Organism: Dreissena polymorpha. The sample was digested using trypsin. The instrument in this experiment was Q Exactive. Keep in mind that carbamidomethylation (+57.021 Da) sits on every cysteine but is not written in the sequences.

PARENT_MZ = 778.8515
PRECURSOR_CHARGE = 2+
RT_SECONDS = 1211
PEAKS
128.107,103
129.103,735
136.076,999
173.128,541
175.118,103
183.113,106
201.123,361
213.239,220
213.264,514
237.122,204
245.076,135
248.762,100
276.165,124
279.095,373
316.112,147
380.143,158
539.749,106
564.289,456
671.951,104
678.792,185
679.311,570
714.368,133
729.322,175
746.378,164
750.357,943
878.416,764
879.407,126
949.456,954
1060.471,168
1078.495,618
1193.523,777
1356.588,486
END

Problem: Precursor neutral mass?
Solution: 1555.688 Da, i.e. (m/z − 1.00728) × 2.

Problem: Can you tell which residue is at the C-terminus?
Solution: Arginine, symbol R.

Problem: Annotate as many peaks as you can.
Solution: 136.076 is Y immonium | 173.128 is a(2) | 175.118 is y(1) | 183.113 is b(2)-H2O | 201.123 is b(2) | 245.076 is int DE | 276.165 is y(2) | 279.095 is int YD | 316.112 is int DEA | 380.143 is int TYD | 539.749 is y(9)++ | 564.289 is y(4) | 678.792 is y(11)++ | 679.311 is y(5) | 729.322 is y(12)++ | 750.357 is y(6) | 878.416 is y(7) | 949.456 is y(8) | 1060.471 is y(9)-H2O | 1078.495 is y(9) | 1193.523 is y(10) | 1356.588 is y(11)

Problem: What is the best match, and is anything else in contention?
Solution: VTYDEAQADCKTR
Confidence: 99%
Also possible: none in contention

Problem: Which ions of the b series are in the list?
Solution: b2.

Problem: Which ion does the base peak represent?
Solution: m/z 136.076 is identified as Y immonium, representing the immonium ion of tyrosine.

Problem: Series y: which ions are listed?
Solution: y1, y2, y4, y5, y6, y7, y8, y9, y10, y11 and y12.

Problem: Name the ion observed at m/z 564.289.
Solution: What appears at m/z 564.289 is y(4), namely the last 4 residues (CKTR), charge 1+.